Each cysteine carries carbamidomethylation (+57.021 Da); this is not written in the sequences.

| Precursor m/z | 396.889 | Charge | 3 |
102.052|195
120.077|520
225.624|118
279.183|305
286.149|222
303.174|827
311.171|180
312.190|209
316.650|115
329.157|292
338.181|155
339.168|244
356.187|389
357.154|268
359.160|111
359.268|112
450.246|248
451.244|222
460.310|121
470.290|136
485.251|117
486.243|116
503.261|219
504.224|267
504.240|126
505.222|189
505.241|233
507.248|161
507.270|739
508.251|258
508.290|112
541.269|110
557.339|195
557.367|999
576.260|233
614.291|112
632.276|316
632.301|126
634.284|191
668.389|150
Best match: QAGVFEPTIVK (prob. 0.99)
PTMs: none
Calculated mass: 1187.6550 Da
Intensity explained: 34%
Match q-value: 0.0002
Protein's organism: Homo sapiens
Order taken from the database: Q1-V4, I9-K11
Fragment annotation:
279.183 y5++
312.190 PTI internal
338.181 b4-H2O
339.168 b4-NH3
356.187 b4
359.268 y3
460.310 y4
485.251 b5-H2O
486.243 b5-NH3
503.261 b5
557.367 y5
614.291 b6-H2O
632.301 b6
668.389 y6-H2O

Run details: Sample from Homo sapiens. Conditions of this sample: strain: induced pluripotent stem cell line 606A1, passage 46; material: cell lysate. Enzymatic digestion was performed using trypsin. The measurements were made on TripleTOF 5600.